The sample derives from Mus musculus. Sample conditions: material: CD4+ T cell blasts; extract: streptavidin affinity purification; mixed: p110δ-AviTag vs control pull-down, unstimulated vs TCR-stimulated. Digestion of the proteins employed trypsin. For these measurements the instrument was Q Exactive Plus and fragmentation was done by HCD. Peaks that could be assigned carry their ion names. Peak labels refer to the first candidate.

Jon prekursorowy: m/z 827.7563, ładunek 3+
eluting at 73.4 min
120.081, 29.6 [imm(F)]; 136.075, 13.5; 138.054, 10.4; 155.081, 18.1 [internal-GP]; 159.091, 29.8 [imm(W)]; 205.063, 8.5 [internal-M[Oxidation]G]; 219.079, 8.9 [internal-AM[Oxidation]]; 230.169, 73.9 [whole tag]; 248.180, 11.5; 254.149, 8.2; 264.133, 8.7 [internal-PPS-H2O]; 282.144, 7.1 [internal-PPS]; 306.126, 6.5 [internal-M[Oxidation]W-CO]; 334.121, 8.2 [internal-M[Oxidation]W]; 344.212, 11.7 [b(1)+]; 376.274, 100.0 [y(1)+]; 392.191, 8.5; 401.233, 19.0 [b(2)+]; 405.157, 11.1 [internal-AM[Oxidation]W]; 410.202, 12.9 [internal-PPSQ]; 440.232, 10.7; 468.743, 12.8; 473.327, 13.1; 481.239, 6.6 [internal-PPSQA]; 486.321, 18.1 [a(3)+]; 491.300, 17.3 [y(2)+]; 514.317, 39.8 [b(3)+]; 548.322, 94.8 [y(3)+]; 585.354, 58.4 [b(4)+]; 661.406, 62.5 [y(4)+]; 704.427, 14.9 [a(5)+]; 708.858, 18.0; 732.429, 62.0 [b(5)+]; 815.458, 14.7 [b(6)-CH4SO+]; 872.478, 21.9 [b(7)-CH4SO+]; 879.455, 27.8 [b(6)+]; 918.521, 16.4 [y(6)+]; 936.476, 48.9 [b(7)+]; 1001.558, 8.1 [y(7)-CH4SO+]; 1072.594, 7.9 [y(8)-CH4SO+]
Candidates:
1) [TMT6plex]-NGIAFM[Oxidation]GPPSQAM[Oxidation]WALGDK[TMT6plex]	99%
Molecular formula: C105[13C]8H175N25[15N]2O31S2
Calculated monoisotopic mass: 2480.2598 Da
Precursor error: -5.1 ppm
Share of listed intensity explained: 89%
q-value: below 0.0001
Protein: Acetyl-CoA carboxylase 1 (Acaca, Q5SWU9)
Residues: 224-242
Order taken from the database: P8-M13, W14-A15